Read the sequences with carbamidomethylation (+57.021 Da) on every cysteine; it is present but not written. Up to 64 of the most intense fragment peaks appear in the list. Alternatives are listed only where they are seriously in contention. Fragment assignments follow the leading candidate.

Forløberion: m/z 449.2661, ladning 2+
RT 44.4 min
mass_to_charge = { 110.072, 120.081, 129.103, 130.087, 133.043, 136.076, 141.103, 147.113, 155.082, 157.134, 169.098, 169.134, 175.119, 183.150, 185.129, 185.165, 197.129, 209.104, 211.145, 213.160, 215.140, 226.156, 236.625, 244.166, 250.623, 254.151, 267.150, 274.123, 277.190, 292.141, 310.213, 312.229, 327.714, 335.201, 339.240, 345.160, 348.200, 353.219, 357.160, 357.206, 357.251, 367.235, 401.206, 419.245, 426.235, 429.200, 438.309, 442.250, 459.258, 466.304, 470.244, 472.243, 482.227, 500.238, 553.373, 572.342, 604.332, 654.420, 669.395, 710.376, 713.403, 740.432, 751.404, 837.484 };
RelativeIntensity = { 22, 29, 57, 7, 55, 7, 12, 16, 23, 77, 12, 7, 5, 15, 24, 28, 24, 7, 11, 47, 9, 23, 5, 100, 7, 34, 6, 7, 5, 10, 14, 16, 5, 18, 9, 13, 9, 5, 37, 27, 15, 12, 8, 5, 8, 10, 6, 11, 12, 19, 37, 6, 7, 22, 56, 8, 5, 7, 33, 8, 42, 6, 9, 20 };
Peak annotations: 129.103 = y1-H2O, 130.087 = y1-NH3, 133.043 = immonium C(cam), 147.113 = y1, 157.134 = a2, 185.129 = b2, 226.156 = y2-H2O, 244.166 = y2, 277.190 = y5 2+, 310.213 = PVI internal, 339.240 = y3-H2O, 345.160 = b3, 357.160 = CPV internal, 357.206 = y6 2+, 357.251 = y3, 438.309 = y4-H2O, 470.244 = LCPV internal, 553.373 = y5, 713.403 = y6
Peptide: ALCPVIPK
Confidence: 0.99
Next best: none close
Mods: only the fixed ones | Formula: C41H72N10O10S | Monoisotopic mass: 896.5154 Da | Mass error: +2.5 ppm | Explained intensity: 51% | Backbone bonds with an ion: 5 of 7 | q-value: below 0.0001
Likely interfering peptide: VLVPGVPGHHAPIKPAPLSQPK, 5+, precursor 448.67. Ions: 213.160 = b2, 312.229 = b3, 459.258 = y4, 466.304 = b5, 572.342 = y5, 669.395 = y6, 740.432 = y7, 837.484 = y8

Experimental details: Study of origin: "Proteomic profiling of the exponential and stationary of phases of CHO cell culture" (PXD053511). The sample derives from Cricetulus griseus. Experimental condition: strain: CHO-K1GS (non-antibody producing); material: cell pellet; medium: CD FortiCHO with 4 mM L-glutamine; treatment: cycloheximide before harvest; dose: 100 µg/ml for 5 min; time: 96 h (exponential phase). Digestion: trypsin. The fragmentation method was HCD, and the measurements were made on Orbitrap Eclipse.